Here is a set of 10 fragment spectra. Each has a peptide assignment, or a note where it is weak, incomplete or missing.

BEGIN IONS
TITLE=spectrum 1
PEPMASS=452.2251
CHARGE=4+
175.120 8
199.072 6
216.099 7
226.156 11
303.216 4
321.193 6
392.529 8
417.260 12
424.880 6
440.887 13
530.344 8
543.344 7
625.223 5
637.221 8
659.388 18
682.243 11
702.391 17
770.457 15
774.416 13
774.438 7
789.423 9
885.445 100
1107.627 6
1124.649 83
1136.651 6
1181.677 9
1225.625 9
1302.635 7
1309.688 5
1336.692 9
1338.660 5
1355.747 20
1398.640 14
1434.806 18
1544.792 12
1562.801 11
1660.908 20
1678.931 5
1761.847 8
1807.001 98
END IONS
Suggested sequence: NEEIFNYNNHLKNR selected as M+1
P(correct): 0.45
Annotation: {"175.12": "y1", "216.10": "a2", "417.26": "y3", "530.34": "y4", "1302.64": "y10-NH3"}

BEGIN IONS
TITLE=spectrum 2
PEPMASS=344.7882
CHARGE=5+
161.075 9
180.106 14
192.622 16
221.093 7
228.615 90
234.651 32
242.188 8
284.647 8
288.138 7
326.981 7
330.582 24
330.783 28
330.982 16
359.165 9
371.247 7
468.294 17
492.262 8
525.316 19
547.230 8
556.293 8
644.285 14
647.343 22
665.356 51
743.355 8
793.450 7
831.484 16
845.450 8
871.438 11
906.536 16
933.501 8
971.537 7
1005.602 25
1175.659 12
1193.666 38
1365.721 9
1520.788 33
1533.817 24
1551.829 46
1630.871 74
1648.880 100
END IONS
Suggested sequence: APSRN[Deamidated]GMVLKPHFHK
P(correct): 0.80
Annotation: {"242.19": "internal LK", "288.14": "internal GMV", "330.58": "y14^5", "330.78": "y14^5 isotope", "330.98": "y14^5 2nd isotope", "644.29": "internal PSRN[Deamidated]GM", "665.36": "y5", "793.45": "y6", "906.54": "y7", "1005.60": "y8", "1193.67": "y10", "1533.82": "y13-H2O", "1551.83": "y13", "1630.87": "y14-H2O", "1648.88": "y14"}

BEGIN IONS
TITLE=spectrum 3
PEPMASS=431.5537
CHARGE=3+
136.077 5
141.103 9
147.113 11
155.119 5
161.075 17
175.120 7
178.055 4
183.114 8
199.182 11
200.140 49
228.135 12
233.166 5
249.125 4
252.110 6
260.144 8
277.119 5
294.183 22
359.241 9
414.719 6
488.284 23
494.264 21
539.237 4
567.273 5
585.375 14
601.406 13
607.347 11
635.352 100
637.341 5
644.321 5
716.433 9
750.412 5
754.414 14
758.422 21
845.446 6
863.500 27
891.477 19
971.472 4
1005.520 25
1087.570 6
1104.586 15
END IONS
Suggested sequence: [Carbamidomethyl]-MVNHFIAEFK
P(correct): 0.70
Also possible: M[Carbamidomethyl]VNHFIAEFK - 0.15
Annotation (top candidate): {"147.11": "y1", "161.08": "a1", "260.14": "a2", "294.18": "y2", "494.26": "y4", "539.24": "b4", "607.35": "y5", "754.41": "y6", "891.48": "y7", "1005.52": "y8", "1087.57": "y9-NH3", "1104.59": "y9"}

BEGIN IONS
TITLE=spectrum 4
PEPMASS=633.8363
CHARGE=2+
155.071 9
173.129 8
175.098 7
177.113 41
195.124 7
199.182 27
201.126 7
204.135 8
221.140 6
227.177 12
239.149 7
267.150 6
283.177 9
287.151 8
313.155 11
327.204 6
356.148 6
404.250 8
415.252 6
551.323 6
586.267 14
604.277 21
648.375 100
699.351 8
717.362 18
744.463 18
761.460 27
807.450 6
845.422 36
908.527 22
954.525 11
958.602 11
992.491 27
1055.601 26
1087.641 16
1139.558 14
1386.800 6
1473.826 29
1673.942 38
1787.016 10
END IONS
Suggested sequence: unidentified

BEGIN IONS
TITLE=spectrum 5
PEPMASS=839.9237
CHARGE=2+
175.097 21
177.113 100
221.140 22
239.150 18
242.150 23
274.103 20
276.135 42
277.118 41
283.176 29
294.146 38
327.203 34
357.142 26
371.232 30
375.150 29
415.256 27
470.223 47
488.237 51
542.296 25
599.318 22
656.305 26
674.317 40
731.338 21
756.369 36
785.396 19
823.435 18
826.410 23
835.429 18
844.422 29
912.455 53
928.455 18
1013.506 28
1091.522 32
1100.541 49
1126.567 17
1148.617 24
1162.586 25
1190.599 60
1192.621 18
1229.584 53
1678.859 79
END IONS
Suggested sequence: SADTLWGIQK[Carbamyl]ELQF
P(correct): 0.90
Elemental formula: C76H115N19O24
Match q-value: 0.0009
Order taken from the database: S1-D3, Q9-L12, Q13-F14
Annotation: {"274.10": "b3", "276.14": "y2-H2O", "277.12": "y2-NH3", "294.15": "y2", "357.14": "b4-H2O", "375.15": "b4", "470.22": "b5-H2O", "488.24": "b5", "542.30": "internal IQK[Carbamyl]E", "656.31": "b6-H2O", "674.32": "b6", "731.34": "b7", "826.41": "b8-H2O", "835.43": "y6", "844.42": "b8", "1678.86": "precursor"}

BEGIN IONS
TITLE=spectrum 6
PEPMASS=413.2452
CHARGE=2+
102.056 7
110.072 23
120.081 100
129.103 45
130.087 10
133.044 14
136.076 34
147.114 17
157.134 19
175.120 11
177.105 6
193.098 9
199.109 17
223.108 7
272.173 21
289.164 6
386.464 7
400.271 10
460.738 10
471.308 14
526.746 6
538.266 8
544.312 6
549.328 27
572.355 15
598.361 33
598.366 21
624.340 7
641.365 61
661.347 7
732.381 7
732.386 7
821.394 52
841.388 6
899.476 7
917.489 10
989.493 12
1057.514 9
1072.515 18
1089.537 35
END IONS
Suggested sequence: ALPPEK[Carbamyl]K
P(correct): 0.90
Elemental formula: C37H64N10O11
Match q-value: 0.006
Order taken from the database: A1-L2, P4-K6
Annotation: {"102.06": "Imm-E", "129.10": "y1-H2O", "130.09": "y1-NH3", "147.11": "y1", "157.13": "a2", "544.31": "y4", "624.34": "y5-NH3", "641.37": "y5"}

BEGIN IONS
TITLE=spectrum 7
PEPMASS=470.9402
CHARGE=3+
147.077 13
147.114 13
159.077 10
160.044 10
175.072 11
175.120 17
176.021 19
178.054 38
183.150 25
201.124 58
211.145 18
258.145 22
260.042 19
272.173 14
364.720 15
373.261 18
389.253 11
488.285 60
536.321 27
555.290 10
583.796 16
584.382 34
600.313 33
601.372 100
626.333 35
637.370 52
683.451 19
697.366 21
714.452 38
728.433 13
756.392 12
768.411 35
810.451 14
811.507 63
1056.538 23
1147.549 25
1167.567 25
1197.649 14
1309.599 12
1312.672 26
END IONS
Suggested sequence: NK[Carbamidomethyl]TGAAPIIDVVR
P(correct): 0.35
Also possible: [Carbamidomethyl]-NKTGAAPIIDVVR - 0.25
Annotation (top candidate): {"175.12": "y1", "272.17": "a2", "373.26": "y3", "488.29": "y4", "600.31": "b6", "601.37": "y5", "697.37": "b7", "714.45": "y6", "810.45": "b8", "811.51": "y7"}

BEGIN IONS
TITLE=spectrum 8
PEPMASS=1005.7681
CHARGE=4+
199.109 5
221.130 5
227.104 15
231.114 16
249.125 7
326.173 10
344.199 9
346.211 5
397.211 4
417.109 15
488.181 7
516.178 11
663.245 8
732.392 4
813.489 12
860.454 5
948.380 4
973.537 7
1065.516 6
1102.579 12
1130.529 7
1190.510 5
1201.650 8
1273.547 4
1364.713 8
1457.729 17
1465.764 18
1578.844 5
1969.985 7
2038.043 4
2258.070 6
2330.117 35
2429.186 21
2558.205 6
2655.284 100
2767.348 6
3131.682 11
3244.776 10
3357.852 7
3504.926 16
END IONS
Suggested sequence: C[Pyro-carbamidomethyl]SEGVFLLTTTPRPVIVEPLEQLDDEDGLPEKLAQK
P(correct): 0.35
Annotation: {"326.17": "internal VEP", "346.21": "y3", "397.21": "internal GLPE", "417.11": "b4", "488.18": "a5", "516.18": "b5", "663.25": "b6", "813.49": "y7", "1457.73": "y13", "2038.04": "y18", "3131.68": "y28", "3244.78": "y29", "3357.85": "y30", "3504.93": "y31"}

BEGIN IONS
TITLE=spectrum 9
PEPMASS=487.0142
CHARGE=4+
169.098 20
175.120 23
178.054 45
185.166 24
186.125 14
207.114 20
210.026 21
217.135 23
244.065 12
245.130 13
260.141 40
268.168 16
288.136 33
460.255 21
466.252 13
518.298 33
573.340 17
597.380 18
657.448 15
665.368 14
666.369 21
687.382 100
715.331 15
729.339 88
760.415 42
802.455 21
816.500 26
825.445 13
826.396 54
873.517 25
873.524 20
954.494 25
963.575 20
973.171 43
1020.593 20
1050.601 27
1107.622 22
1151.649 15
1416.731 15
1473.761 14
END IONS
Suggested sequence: [Carbamidomethyl]-VKPAPDETSFSEALLKR
P(correct): 0.25
Also possible: VK[Carbamidomethyl]PAPDETSFSEALLKR - 0.10
Annotation (top candidate): {"175.12": "y1", "268.17": "b2-NH3", "665.37": "b6", "816.50": "y7", "963.58": "y8", "1050.60": "y9", "1151.65": "y10"}

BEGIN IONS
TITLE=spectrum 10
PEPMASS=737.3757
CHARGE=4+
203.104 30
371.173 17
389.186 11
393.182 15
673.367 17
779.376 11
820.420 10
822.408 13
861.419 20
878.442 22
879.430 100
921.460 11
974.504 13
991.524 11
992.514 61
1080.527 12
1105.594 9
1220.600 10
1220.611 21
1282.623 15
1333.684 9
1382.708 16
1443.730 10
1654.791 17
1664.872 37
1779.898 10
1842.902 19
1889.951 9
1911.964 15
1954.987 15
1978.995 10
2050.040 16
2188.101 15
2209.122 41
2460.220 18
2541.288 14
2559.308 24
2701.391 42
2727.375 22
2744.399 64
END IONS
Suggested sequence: TTWVTK[Carbamyl]HAAENPGKYNILGTNTIMDK
P(correct): 0.35
Annotation: {"203.10": "b2", "371.17": "b3-H2O", "389.19": "b3", "393.18": "y3", "673.37": "internal PGKYNI", "820.42": "y22+++", "822.41": "y7", "861.42": "y8-H2O", "879.43": "y8", "921.46": "b16++", "974.50": "y9-H2O", "992.51": "y9", "1105.59": "y10", "1282.62": "b11", "1382.71": "y12", "1664.87": "y15", "1889.95": "y17-H2O", "1954.99": "b17", "1979.00": "y18", "2050.04": "y19", "2209.12": "b20-NH3", "2541.29": "y23-NH3", "2727.38": "y24-NH3", "2744.40": "y24"}

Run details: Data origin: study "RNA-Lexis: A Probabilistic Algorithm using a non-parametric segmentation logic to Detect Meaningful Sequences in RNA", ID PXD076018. The origin of the sample is Homo sapiens. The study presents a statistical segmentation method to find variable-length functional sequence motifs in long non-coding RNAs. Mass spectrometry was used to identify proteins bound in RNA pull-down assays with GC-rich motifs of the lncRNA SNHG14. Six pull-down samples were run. Protease for the digest: trypsin. The peptides were measured on Orbitrap Exploris 480. Multiply charged fragments may be listed at their singly charged m/z, since the data were charge-deconvoluted.